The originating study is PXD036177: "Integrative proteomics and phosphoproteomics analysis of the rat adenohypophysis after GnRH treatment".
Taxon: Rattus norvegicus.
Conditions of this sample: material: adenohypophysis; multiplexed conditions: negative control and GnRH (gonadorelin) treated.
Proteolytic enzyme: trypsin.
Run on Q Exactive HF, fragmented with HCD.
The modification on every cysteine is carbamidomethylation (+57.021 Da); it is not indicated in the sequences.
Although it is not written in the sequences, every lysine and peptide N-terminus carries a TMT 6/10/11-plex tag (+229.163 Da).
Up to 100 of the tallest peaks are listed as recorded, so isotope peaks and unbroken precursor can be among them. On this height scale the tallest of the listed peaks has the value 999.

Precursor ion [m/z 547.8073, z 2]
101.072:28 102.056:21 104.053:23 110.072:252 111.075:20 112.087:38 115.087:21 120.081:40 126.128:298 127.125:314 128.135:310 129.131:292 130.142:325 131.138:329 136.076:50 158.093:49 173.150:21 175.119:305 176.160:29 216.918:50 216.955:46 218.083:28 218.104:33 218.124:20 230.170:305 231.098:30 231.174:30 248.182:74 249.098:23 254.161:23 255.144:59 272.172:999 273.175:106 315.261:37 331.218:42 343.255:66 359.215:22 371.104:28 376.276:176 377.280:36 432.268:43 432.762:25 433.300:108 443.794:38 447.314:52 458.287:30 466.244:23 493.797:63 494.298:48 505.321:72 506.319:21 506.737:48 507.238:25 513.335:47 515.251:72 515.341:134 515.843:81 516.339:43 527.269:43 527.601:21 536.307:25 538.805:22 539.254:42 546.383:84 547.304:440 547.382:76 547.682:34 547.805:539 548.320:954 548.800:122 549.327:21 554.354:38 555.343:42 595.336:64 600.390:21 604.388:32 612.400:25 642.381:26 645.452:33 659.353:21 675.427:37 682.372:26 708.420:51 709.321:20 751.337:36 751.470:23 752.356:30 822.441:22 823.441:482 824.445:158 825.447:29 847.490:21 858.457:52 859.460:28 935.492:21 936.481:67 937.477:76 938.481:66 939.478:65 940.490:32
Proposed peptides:
  TTYIDPR, 75%
  TTYLDPR, 15%
Marked peaks for the leading candidate: immonium R-NH3 112.087 | reporter 126.128 | reporter 127.125 | reporter 128.135 | reporter 129.131 | reporter 130.142 | reporter 131.138 | immonium Y 136.076 | y1-NH3 158.093 | y1 175.119 | cleaved tag 230.170 | cleaved tag 13C 231.174 | y2-H2O 254.161 | y2-NH3 255.144 | y2 272.172 | y2 13C 273.175 | b1 331.218 | b2 432.268 | parent-H2O++ 538.805 | parent++ 547.805 | b3 595.336 | b4 708.420 | b5 823.441 | b5 13C 824.445 | b5 13C2 825.447